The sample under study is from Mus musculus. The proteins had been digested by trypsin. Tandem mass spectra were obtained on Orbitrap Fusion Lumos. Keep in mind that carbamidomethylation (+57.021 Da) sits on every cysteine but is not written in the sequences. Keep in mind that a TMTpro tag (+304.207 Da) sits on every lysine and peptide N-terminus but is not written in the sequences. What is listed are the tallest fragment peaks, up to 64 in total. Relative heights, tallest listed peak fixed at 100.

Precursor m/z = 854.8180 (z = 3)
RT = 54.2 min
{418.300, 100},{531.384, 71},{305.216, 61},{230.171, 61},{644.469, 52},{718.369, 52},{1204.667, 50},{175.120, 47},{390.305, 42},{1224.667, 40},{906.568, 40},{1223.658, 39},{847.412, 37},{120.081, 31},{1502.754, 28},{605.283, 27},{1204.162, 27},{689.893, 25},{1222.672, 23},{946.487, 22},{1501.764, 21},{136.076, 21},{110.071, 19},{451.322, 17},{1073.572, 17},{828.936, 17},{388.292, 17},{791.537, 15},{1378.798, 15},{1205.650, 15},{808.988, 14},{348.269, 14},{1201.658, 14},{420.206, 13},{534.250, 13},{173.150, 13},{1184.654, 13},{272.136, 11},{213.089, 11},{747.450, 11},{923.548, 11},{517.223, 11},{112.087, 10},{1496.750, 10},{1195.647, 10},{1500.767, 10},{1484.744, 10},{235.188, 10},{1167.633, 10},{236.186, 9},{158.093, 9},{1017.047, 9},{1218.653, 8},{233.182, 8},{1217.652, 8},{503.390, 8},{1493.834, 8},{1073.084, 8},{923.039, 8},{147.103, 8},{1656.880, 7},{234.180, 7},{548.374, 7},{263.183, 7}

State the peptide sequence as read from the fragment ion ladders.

For precursor m/z 854.8180 and charge 3+: neutral mass 2561.432 Da.

The y ions, taken from the C-terminus, build up from water plus a proton (19.018):
y1 175.120: +156.102 = R
y3 420.206: +245.086 = a gap consistent with M + N
y4 534.250: +114.044 = N
y5 605.283: +71.033 = A
y6 718.369: +113.086 = L/I
y7 847.412: +129.043 = E
y8 946.487: +99.075 = V
y9 1378.798: +432.311 = K(+304.21)
y10 1493.834: +115.036 = D
y11 1656.880: +163.046 = Y
From the last y ion to the intact peptide (MH+): 905.56 = residues not identified by this step

b ladder, read from the N-terminal end, beginning with a proton (1.007):
b1 418.300: +417.293 = L/I with the terminal +304.21
b2 531.384: +113.084 = L/I
b3 644.469: +113.085 = L/I
b4 791.537: +147.068 = F
b5 906.568: +115.031 = D
b7 1184.654: +278.086 = a gap consistent with D + Y, or M + M(+15.99)

Reading, N- to C-terminus: LLLFDYDKVELAN[245.086]R (unresolved stretches are given as masses). L stands for leucine or isoleucine, which have the same mass.

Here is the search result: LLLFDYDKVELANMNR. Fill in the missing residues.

MN weighs 245.083, for the gap of 245.086.
The whole peptide comes to 2561.417 Da, against 2561.432 measured.

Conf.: 99%
Fragment ions: imm. R-NH3 at 112.087, imm. F at 120.081, imm. Y at 136.076, y1-NH3 at 158.093, y1 at 175.120, y2-NH3 at 272.136, intact tag at 305.216, a1 at 390.305, b1 at 418.300, y3 at 420.206, a2 at 503.390, y4-NH3 at 517.223, b2 at 531.384, y4 at 534.250, y5 at 605.283, b3 at 644.469, y9^2+ at 689.893, y6 at 718.369, b4 at 791.537, b8^2+ at 808.988, y11^2+ at 828.936, y7 at 847.412, b5 at 906.568, b10^2+ at 923.039, b10^2+ isotope at 923.548, y8 at 946.487, y15^2+ at 1073.084, b7 at 1184.654, y9 at 1378.798, y10 at 1493.834, y11 at 1656.880